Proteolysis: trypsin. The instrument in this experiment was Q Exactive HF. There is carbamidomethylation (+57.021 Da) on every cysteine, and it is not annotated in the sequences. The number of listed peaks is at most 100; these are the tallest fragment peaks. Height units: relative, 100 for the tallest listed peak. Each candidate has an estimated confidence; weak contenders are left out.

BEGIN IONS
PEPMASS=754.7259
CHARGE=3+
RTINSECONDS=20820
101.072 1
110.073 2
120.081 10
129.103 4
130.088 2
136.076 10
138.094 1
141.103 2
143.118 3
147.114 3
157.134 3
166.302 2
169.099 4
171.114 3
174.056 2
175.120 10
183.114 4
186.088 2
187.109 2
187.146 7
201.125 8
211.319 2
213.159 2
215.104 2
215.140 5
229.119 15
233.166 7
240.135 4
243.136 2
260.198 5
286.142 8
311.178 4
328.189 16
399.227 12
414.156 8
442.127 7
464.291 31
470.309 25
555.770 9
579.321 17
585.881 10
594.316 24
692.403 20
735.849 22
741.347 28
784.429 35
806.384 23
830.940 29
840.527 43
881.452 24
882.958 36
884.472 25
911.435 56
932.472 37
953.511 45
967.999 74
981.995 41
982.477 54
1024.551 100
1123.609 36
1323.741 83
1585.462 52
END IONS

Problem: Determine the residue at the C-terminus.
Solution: Lysine, K.

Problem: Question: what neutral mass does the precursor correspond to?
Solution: Neutral mass = 3 × (m/z − 1.00728) = 2261.156 Da.

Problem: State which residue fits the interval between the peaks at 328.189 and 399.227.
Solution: The gap amounts to 71.038; the matching residue is alanine (A) at residue mass 71.037.

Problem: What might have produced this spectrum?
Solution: LDVAVGSCHSLVANFLDGFLK
Estimated confidence: 99%

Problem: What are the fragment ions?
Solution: y9 at 1024.551, y12 at 1323.741, y18++ at 967.999, y8 at 953.511, y17++ at 932.472, y10 at 1123.609, y16++ at 882.958, y4 at 464.291, y6 at 692.403, y5 at 579.321, b3 at 328.189, b2 at 229.119, b4 at 399.227, Imm-F at 120.081, internal DVA at 286.142, a2 at 201.125, y2 at 260.198, y1-H2O at 129.103, internal VA at 171.114, y1 at 147.114, internal VA-CO at 143.118, Imm-H at 110.073, internal LV at 213.159, internal DV at 215.104, y1-NH3 at 130.088, internal AN at 186.088, internal DV-CO at 187.109

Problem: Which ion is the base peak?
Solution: It is y9 at m/z 1024.551: the last 9 residues (ANFLDGFLK), charge 1+.

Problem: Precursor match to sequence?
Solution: Calculated m/z: 754.7244; error: +2.0 ppm.

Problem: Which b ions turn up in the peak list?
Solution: b2, b3 and b4.

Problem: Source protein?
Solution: Micronemal protein 1 (MIC1, O00834, Toxoplasma gondii), residues 347 to 367.